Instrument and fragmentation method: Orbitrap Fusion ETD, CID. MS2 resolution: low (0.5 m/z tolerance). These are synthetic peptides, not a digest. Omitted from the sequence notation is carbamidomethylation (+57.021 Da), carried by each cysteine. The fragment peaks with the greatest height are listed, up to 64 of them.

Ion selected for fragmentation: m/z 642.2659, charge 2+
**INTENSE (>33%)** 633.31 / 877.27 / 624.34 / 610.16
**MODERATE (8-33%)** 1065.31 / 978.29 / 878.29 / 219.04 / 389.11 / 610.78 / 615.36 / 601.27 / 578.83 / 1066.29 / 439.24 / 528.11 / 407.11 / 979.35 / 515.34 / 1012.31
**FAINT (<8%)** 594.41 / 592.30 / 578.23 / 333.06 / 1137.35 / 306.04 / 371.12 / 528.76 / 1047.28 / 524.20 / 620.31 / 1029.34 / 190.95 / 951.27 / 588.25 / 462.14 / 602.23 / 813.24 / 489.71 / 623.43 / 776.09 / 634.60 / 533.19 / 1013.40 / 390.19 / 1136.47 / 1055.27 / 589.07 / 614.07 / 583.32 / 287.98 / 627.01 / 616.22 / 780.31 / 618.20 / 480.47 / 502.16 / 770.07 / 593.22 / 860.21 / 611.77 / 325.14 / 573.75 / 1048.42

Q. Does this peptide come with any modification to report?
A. Yes, specifically oxidation on M1 and oxidation on M6.

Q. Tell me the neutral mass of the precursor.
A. The m/z less the proton mass (1.00728), all multiplied by 2, is 1282.517 Da.

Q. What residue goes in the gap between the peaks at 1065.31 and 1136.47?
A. The difference is 71.16, which corresponds to alanine (A), residue mass 71.04.

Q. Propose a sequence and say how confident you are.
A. M[+15.9949]ASTPM[+15.9949]GNEGEK, probability 98%

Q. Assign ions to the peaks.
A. a2 at 190.95, b2 at 219.04, b3-18 at 287.98, b3 at 306.04, y3 at 333.06, b4-18 at 389.11, b4-18 isotope at 390.19, b4 at 407.11, y8^2 at 439.24, y4 at 462.14, y9^2 at 489.71, y10^2 at 533.19, y7 at 780.31, y8-17 at 860.21, y8 at 877.27, y8 isotope at 878.29, b9 at 951.27, y9 at 978.29, y9 isotope at 979.35, y10-18 at 1047.28, y10 at 1065.31, y10 isotope at 1066.29, y11 at 1136.47, b11 at 1137.35